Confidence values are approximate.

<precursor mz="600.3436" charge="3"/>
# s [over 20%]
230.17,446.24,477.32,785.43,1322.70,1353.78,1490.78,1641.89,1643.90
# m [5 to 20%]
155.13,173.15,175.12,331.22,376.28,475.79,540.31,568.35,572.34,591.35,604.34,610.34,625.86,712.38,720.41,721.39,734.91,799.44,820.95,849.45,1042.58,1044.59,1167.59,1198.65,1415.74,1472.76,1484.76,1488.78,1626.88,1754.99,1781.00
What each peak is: y1 +K(tmt) (376.28) | y2 +T (477.32) | y4 +QD (720.41) | y5 +E (849.45) | y7 +FK(tmt) (1353.78) | y8 2+ +D (734.91) | b1 +(tmt)-T (331.22) | b2 +D (446.24) | b4 2+ +FK(tmt) (475.79) | b5 2+ +E (540.31) | b6 2+ +Q (604.34) | b7 +D (1322.70) | b8 2+ +T (712.38) | intact tag (230.17)
Plausible peptides:
  (tmt)-TDFK(tmt)EQDTK(tmt), 99%
Calculated monoisotopic mass: 1798.0081 Da | Mass error: +0.5 ppm | Intensity explained: 45% | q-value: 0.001 | Stretches of unproven order: F3-K4

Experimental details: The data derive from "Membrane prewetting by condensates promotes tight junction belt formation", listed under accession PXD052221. The sample was taken from Canis lupus familiaris. The sample: strain: MDCK-II. Digest: trypsin. Instrument: Orbitrap Fusion Lumos.